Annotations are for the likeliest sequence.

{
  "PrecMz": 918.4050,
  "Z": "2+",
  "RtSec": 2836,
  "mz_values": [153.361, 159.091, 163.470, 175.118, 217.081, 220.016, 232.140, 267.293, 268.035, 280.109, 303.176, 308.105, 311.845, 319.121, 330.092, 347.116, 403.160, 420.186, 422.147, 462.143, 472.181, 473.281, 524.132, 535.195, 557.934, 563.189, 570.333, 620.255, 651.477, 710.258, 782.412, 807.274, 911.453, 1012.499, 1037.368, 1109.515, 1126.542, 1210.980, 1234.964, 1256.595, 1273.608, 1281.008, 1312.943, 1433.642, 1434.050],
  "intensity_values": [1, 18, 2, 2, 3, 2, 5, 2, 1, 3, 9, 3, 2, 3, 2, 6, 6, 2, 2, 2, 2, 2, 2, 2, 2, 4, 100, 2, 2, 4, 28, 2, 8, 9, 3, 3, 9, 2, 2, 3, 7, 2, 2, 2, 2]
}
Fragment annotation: y1 = 175.118 | y2 = 232.140 | y3 = 303.176 | y5 = 473.281 | y6 = 570.333 | y8 = 782.412 | y9 = 911.453 | y10 = 1012.499 | y11 = 1126.542 | y12 = 1273.608 | y13 = 1433.642 | b2 = 217.081 | b3 = 403.160 | b4 = 563.189 | b5 = 710.258 | y11-NH3 = 1109.515 | y12-NH3 = 1256.595 | b6-NH3 = 807.274 | b8-NH3 = 1037.368 | a4 = 535.195 | int C[Carbamidomethyl]F-CO = 280.109 | int C[Carbamidomethyl]F = 308.105 | int WC[Carbamidomethyl]-CO = 319.121 | int WC[Carbamidomethyl] = 347.116 | int C[Carbamidomethyl]FN = 422.147 | int DWC[Carbamidomethyl] = 462.143 | W immonium = 159.091
First choice: TDWC[Carbamidomethyl]FNTEPDPGLAGR
Confidence: 0.99
Other contenders: none found
Mods: carbamidomethylation on C4 | Elemental formula: C79H114N22O27S | Precursor error: +0.5 ppm | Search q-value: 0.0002 | Protein match: Glucose-methanol-choline oxidoreductase:FAD dependentoxidoreductase:GMC oxidoreductase (MSMEI_3295, I7FM11) | Position in protein: 59-74 | Taxon: Mycolicibacterium smegmatis | Neutral mass: 1834.795 Da

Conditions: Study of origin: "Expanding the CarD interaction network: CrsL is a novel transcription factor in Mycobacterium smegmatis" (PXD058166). Species sampled: Mycolicibacterium smegmatis. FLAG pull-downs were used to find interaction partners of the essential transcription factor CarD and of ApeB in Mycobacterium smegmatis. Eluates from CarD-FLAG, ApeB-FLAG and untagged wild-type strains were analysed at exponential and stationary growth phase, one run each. Experimental condition: material: cells; genotype: wild type (untagged); time: stationary phase (24 h); medium: Middlebrook 7H9 with 0.2% glycerol and 0.05% Tween 80; extract: anti-FLAG immunoprecipitation eluate. Protease for the digest: trypsin. Instrument = Orbitrap Fusion Lumos; fragmentation = HCD.